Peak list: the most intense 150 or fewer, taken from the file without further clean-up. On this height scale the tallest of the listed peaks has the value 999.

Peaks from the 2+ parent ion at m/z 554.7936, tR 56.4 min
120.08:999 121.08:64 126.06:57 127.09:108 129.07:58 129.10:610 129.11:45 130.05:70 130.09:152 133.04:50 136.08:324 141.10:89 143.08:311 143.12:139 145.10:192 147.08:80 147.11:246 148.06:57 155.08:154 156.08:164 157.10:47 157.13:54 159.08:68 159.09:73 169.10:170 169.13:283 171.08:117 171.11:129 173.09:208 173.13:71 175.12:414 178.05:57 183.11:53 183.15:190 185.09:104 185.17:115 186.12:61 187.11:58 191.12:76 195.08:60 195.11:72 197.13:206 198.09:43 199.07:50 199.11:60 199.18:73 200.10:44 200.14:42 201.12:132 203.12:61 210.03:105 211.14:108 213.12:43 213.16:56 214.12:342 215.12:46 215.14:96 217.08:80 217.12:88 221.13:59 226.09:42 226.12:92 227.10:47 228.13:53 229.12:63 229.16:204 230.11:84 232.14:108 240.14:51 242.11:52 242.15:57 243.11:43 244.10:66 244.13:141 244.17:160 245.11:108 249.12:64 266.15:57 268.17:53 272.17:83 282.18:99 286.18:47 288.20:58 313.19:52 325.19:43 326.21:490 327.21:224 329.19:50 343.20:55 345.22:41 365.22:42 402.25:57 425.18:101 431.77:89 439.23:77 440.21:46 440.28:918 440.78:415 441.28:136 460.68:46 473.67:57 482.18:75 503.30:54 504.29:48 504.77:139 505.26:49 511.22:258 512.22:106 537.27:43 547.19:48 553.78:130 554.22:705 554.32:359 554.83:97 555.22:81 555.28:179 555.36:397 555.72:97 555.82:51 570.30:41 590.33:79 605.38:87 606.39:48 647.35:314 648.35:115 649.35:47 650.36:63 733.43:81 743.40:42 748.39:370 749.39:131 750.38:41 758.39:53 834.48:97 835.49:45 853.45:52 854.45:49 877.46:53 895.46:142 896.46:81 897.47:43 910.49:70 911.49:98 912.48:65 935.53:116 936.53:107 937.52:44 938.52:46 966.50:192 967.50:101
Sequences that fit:
- [Carbamyl]-VAFTGSTAVGR	85%
Modified residues: carbamylation on the N-terminus; Molecular formula: C47H77N15O16; Calculated monoisotopic mass: 1107.5673 Da; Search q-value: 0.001; Residues whose order the peaks leave open: A8-V9
Peak identities:
- 175.12: y1
- 232.14: y2
- 402.25: y4
- 503.30: y5
- 590.33: y6
- 647.35: y7
- 748.39: y8
- 895.46: y9
- 966.50: y10
- 143.08: b1
- 214.12: b2
- 215.12: y2-NH3
- 439.23: y9-H2O^2
- 186.12: a2
- 228.13: AVG internal
- 120.08: F immonium
- 129.11: R immonium
- 121.08: F immonium M+1
- 648.35: y7 M+1
- 649.35: y7 M+2
- 749.39: y8 M+1
- 896.46: y9 M+1
- 897.47: y9 M+2
- 967.50: y10 M+1

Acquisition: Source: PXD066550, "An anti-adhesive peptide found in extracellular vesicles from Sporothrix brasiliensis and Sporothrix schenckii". This sample is of Sporothrix sp. origin. Cleavage enzyme: trypsin. Recorded with HCD fragmentation (instrument: Orbitrap Exploris 480).